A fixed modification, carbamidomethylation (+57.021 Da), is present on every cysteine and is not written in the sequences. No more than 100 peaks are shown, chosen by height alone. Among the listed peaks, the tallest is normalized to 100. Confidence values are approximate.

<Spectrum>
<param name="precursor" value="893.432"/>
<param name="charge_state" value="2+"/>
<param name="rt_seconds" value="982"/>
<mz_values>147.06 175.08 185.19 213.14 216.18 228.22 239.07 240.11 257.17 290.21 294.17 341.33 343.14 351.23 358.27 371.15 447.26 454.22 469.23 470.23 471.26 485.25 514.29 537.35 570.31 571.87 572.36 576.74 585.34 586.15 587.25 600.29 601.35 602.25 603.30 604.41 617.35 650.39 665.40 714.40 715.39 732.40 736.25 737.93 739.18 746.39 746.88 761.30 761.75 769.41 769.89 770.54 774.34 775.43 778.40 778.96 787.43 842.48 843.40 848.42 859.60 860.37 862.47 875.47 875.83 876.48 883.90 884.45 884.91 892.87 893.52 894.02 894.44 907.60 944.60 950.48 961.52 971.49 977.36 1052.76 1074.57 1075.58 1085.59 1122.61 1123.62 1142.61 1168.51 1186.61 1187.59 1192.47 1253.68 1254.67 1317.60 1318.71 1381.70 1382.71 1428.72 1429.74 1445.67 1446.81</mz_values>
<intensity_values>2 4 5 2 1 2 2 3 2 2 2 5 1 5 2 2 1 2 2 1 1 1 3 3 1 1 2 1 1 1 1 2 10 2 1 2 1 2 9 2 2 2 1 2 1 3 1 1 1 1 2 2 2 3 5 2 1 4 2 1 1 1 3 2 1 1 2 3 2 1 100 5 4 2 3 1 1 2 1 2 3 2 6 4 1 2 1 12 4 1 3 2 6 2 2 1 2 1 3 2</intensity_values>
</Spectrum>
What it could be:
1) LVQQMTNEQISYGM(ox)K - high
Modifications: oxidation on M14
Theoretical neutral mass: 1784.8437 Da
Matched intensity: 29%
Precursor neutral mass: 1784.849 Da
Order not fixed by the main ion series: L1-V2
Explained peaks: 147.06 y1; 294.17 y2; 351.23 y3; 514.29 y4; 601.35 y5; 714.40 y6; 842.48 y7; 971.49 y8; 1085.59 y9; 1186.61 y10; 1317.60 y11; 1445.67 y12; 213.14 b2; 341.33 b3; 469.23 b4; 600.29 b5; 944.60 b8; 1428.72 y12-NH3; 185.19 a2; 572.36 a5; 884.45 parent-H2O^2+; 602.25 y5 isotope; 843.40 y7 isotope; 1187.59 y10 isotope; 1318.71 y11 isotope; 1429.74 y12-NH3 isotope; 1446.81 y12 isotope

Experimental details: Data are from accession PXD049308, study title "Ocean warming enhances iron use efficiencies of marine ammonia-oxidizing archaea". The sample under study is from Nitrosopumilus maritimus SCM1. The protein sample was treated with trypsin for digestion. Spectra from Orbitrap Fusion. Fragments were measured at unit resolution, so match them within 0.5 m/z.